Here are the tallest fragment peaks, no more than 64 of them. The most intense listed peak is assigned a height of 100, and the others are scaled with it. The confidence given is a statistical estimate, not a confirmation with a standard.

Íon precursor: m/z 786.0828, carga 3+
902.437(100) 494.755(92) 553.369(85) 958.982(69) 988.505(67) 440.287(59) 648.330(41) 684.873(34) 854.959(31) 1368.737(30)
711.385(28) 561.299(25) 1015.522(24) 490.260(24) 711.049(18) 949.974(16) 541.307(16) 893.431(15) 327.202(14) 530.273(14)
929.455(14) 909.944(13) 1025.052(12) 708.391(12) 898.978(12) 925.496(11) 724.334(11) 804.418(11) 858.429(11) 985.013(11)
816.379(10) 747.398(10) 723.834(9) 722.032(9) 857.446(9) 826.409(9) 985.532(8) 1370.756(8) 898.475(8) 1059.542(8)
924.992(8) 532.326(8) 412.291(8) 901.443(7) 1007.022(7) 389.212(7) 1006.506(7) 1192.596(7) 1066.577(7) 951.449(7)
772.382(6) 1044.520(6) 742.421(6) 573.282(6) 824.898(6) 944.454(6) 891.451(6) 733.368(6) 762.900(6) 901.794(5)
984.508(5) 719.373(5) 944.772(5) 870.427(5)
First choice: AAALILPLFEEEAPSGVSATVDR (0.99)
Mods: none | Chemical formula: C105H170N26O35 | Calculated mass: 2355.2322 Da | Intensity explained: 64% | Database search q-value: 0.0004 | Observed mass: 2355.227 Da | Residues the ladder does not order: A1-L4, P7-F9, V21-R23
Marked peaks:
ion	m/z
y3	389.212
y4	490.260
y5	561.299
y6	648.330
y7	747.398
y8	804.418
y9	891.451
y10	988.505
y10²⁺	494.755
y11	1059.542
y11²⁺	530.273
y14²⁺	723.834
y17²⁺	902.437
y18²⁺	958.982
y19²⁺	1015.522
b4	327.202
b5	440.287
b6	553.369
b13	1368.737
y17-H2O²⁺	893.431
y18-H2O²⁺	949.974
a5	412.291
y14²⁺ iso1	724.334

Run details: Protease: trypsin. The instrument was LTQ Orbitrap Velos, and the fragmentation method was CID.